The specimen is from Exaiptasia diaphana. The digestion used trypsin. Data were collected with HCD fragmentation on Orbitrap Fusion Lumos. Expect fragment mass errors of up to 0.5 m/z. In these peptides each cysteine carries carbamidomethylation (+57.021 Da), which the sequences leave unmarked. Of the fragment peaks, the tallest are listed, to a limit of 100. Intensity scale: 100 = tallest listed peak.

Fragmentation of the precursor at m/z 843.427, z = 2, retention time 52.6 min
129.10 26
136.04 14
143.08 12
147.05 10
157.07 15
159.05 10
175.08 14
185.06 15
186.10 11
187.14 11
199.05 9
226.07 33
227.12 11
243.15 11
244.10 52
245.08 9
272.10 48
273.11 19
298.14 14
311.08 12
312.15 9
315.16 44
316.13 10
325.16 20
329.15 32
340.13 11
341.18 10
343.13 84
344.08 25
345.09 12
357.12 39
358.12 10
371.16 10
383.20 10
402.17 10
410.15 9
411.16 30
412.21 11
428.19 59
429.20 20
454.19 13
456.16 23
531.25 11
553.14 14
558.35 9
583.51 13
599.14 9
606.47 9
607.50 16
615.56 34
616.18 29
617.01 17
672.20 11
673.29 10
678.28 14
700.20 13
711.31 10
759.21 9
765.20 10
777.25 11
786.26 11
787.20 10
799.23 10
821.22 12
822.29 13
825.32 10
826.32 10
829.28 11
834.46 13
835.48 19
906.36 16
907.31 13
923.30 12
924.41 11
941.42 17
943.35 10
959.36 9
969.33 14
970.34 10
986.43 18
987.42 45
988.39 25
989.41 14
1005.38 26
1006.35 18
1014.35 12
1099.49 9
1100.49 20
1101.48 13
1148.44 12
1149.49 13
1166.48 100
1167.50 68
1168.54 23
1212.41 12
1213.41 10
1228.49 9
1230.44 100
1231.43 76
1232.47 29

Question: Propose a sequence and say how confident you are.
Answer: VGDAIPQVEVM[+15.9949]EGTPK
Reliability: 99%
Close rivals: none found

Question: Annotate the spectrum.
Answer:
147.05 y1
402.17 y4
531.25 y5
678.28 y6
777.25 y7
906.36 y8
1005.38 y9
1230.44 y11
615.56 y11 2+
157.07 b2
272.10 b3
343.13 b4
456.16 b5
553.14 b6
226.07 y2-H2O
325.16 b4-H2O
428.19 a5
129.10 a2 or y1-H2O
244.10 y2 or a3
834.46 precursor-H2O 2+
1006.35 y9 isotope
1231.43 y11 isotope

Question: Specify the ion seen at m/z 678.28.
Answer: The ion y6 gives the peak at m/z 678.28; it corresponds to the last 6 residues (MEGTPK), charge 1+.